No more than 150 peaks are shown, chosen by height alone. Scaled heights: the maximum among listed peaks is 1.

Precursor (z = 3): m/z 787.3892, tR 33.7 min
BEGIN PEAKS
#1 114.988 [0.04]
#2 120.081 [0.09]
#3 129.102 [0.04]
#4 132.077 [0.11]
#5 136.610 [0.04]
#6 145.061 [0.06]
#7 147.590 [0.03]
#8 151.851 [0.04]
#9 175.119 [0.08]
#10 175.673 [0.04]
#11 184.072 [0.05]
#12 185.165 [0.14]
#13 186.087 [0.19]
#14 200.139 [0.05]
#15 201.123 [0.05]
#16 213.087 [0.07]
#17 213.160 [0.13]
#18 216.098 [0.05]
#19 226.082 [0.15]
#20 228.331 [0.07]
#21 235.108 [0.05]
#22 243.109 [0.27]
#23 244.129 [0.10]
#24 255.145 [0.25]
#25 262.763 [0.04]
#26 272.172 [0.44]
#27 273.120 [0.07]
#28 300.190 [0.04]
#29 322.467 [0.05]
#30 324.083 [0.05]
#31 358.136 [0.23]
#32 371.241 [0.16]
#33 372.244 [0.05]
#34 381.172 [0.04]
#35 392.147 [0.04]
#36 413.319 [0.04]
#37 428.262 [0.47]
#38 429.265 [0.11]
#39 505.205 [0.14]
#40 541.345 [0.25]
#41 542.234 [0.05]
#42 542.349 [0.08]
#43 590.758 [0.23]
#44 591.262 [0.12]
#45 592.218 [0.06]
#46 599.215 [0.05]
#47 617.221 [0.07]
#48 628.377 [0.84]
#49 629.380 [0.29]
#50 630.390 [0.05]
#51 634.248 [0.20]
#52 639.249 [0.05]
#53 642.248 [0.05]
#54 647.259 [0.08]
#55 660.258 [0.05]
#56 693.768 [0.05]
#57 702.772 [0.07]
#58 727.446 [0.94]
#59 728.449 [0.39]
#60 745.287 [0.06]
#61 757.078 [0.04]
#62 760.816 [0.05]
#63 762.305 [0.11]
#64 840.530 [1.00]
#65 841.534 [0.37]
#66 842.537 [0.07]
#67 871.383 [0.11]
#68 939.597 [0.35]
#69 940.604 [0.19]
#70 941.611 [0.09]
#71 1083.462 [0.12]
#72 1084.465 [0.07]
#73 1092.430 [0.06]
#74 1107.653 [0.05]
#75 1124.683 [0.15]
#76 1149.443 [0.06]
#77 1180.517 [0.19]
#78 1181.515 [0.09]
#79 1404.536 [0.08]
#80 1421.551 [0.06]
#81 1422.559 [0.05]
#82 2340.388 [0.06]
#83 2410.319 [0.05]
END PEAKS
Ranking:
1) NQDFEQNTDGSGQVIVSIGVPR 0.99
Theoretical neutral mass: 2359.1404 Da; Bonds covered: 17 of 21; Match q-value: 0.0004
Assignments: 840.530 y8+ | 727.446 y7+ | 628.377 y6+ | 428.262 y4+ | 272.172 y2+ | 728.449 y7+ isotope | 841.534 y8+ isotope | 939.597 y9+ | 629.380 y6+ isotope | 243.109 b2+ | 255.145 y2-NH3+ | 541.345 y5+ | 358.136 b3+ | 634.248 b5+ | 186.087 internal-GQ | 940.604 y9+ isotope | 371.241 y3+ | 226.082 b2-NH3+ | 1124.683 y11+ | 505.205 b4+ | 185.165 internal-VI-CO | 213.160 internal-VI | 429.265 y4+ isotope | 762.305 b6+ | 120.081 F immonium | 941.611 y9+ 2nd isotope | 175.119 y1+ | 542.349 y5+ isotope | 1404.536 b13-NH3+ | 842.537 y8+ 2nd isotope | 617.221 b5-NH3+ | 273.120 internal-SGQ | 1092.430 b9+ | 1149.443 b10+ | 145.061 internal-GS | 1421.551 b13+ | 201.123 internal-SI | 630.390 y6+ 2nd isotope | 1422.559 b13+ isotope | 1107.653 y11-NH3+ | 216.098 internal-NT | 372.244 y3+ isotope | 392.147 internal-DFE | 300.190 internal-IVS

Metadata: Proteins were cut into peptides with trypsin. Note that the instrument was Q Exactive.